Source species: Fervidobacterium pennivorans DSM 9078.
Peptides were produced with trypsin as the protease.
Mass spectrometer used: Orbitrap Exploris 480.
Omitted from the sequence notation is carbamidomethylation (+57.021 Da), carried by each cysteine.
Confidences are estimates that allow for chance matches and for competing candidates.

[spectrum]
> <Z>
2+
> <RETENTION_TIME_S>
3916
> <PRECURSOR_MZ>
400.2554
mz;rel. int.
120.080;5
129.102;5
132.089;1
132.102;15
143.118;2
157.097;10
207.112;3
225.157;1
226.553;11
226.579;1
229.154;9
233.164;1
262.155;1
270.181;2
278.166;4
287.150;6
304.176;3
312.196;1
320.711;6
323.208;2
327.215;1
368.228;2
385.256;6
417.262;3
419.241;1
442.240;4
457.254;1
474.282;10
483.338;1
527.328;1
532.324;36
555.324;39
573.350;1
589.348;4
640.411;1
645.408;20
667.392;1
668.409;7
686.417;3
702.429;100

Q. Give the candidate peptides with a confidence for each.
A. LGRIDIL - 85%; else other - 15%

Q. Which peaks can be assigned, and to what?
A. y1 132.102; a2 143.118; b5²⁺ 278.166; b3 327.215; GRID internal 442.240; a5 527.328; b5 555.324; a6 640.411; b6 668.409; y6 686.417

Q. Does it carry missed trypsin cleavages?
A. The number of missed sites is 1: after R3.